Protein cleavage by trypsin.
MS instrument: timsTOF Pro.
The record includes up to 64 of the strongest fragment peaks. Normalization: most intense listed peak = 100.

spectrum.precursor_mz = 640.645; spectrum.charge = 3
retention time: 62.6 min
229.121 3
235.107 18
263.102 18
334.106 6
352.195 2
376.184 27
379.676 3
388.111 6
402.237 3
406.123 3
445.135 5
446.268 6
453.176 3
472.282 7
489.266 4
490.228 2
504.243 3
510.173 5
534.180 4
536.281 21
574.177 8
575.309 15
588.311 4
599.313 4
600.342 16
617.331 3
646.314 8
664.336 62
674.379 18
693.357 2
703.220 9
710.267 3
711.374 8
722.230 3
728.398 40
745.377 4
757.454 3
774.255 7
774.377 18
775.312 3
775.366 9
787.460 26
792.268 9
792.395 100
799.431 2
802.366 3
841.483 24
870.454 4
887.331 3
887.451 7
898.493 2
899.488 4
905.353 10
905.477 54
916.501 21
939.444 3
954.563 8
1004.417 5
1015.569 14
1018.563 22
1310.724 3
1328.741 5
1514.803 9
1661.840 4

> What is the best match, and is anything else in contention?
1) EEM(ox)GEEAIVELVENGKK: 99%

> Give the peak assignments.
334.106 int. EM(ox)G | 388.111 b3-H2O | 406.123 b3 | 445.135 b4-H2O | 446.268 y4 | 574.177 b5-H2O | 575.309 y5 | 600.342 y11 2+ | 674.379 y6 | 703.220 b6-H2O | 774.255 b7-H2O | 787.460 y7 | 792.268 b7 | 887.331 b8-H2O | 898.493 y8-H2O | 899.488 y8-NH3 | 905.353 b8 | 916.501 y8 | 1004.417 b9 | 1015.569 y9 | 1310.724 y12-H2O | 1328.741 y12 | 1514.803 y14 | 1661.840 y15
Likely interfering peptide: DFLLQQTM(ox)LR (2+), giving 263.102 b2 | 376.184 b3 | 489.266 b4 | 536.281 y4 | 664.336 y5 | 745.377 b6 | 792.395 y6 | 905.477 y7 | 1018.563 y8